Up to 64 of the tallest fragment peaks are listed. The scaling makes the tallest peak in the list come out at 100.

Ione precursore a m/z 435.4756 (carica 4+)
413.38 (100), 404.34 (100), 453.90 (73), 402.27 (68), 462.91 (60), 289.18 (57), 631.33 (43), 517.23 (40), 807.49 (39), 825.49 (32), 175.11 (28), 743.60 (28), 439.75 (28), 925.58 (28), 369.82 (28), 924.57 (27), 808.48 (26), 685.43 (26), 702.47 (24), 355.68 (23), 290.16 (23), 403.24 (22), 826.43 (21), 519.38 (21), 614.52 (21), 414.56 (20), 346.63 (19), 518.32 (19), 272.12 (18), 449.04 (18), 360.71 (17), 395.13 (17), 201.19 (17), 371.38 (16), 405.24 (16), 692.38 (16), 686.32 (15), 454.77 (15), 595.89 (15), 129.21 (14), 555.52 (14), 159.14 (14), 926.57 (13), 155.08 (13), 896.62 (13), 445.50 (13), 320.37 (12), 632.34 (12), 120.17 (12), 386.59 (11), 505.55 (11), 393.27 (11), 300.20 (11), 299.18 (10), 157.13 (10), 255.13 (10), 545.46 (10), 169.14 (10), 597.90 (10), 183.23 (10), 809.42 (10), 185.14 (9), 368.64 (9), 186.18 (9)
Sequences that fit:
  DHRETVSVIANDLNR	0.99
Mods: none; Monoisotopic mass: 1737.8758 Da; Precursor mass error: -1.4 ppm; Intensity explained: 54%; Cleavages seen: 10 of 14; Protein: Inositol-3-phosphate synthase (BK022_13930, A0A1S1P4I2); Residues: 119-133; Taxon: Methylorubrum extorquens; Neutral mass: 1737.873 Da; Order not shown by the fragments: D1-T5
Matched peaks: 175.11 (y(1)), 289.18 (y(2)), 402.27 (y(3)), 517.23 (y(4)), 631.33 (y(5)), 702.47 (y(6)), 320.37 (b(5)(2+)), 369.82 (b(6)(2+)), 825.49 (b(7)), 413.38 (b(7)(2+)), 924.57 (b(8)), 462.91 (b(8)(2+)), 519.38 (b(9)(2+)), 157.13 (y(1)-18), 272.12 (y(2)-17), 404.34 (b(7)-18(2+)), 453.90 (b(8)-18(2+)), 403.24 (y(3)+i), 518.32 (y(4)+i), 632.34 (y(5)+i), 826.43 (b(7)+i)

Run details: Organism(s): Methylorubrum extorquens PA1. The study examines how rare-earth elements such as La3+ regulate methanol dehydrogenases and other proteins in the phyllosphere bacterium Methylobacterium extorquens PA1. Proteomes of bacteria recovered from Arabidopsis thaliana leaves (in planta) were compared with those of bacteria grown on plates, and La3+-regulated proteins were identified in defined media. Enzyme: trypsin. MS/MS on Orbitrap Fusion, fragmentation by HCD. The fragment scans are low resolution (about ±0.5 m/z).